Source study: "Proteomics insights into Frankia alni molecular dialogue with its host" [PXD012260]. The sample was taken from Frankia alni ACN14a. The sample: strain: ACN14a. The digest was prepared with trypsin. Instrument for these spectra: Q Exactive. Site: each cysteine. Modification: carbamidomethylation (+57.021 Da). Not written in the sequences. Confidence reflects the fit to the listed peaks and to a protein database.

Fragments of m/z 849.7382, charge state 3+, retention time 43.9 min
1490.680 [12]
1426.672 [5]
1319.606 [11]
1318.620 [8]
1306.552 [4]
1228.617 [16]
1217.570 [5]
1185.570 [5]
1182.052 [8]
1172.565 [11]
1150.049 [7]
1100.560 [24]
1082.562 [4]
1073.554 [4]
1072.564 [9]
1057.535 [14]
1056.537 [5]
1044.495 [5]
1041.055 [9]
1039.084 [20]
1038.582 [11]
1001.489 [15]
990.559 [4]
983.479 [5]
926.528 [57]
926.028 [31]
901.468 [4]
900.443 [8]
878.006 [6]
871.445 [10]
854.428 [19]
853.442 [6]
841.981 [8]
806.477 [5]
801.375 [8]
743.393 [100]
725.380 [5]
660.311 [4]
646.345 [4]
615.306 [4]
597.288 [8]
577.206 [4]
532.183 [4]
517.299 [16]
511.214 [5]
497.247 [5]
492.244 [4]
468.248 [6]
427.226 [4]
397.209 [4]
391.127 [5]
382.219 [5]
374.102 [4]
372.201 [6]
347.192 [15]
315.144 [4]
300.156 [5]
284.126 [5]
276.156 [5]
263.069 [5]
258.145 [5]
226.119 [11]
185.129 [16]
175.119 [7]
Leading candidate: LADDETRVTVQM(+15.99)DWQPEGLAEK
How sure: 0.99
Lower-ranked matches: none found
Mods: oxidation on M12
Formula: C108H171N29O40S
Calculated monoisotopic mass: 2546.1959 Da
Error: -1.2 ppm
Cleavages seen: 16 of 21
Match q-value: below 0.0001
Protein's organism: Frankia alni
Order not shown by the fragments: D4-R7, G18-L19, E21-K22
Ion assignments: b2 at 185.129 | internal QP at 226.119 | y2-H2O at 258.145 | internal M(+15.99)D at 263.069 | y2 at 276.156 | internal PEG at 284.126 | b3 at 300.156 | internal WQ at 315.144 | y3 at 347.192 | y7^2+ at 372.201 | internal QM(+15.99)D at 391.127 | internal PEGL at 397.209 | y8-H2O^2+ at 427.226 | internal PEGLA at 468.248 | b9-H2O^2+ at 492.244 | y5 at 517.299 | internal QM(+15.99)DW at 577.206 | internal PEGLAE at 597.288 | y6 at 646.345 | y7-H2O at 725.380 | y7 at 743.393 | b7 at 801.375 | y8-H2O at 853.442 | y8-NH3 at 854.428 | y8 at 871.445 | b8 at 900.443 | b9-H2O at 983.479 | b9 at 1001.489 | y9 at 1057.535 | a10 at 1072.564 | b10-H2O at 1082.562 | b10 at 1100.560 | y20-CH4SO^2+ at 1150.049 | y10 at 1172.565 | y20^2+ at 1182.052 | y21-CH4SO^2+ at 1185.570 | y21^2+ at 1217.570 | b11 at 1228.617 | y11 at 1319.606 | b13 at 1490.680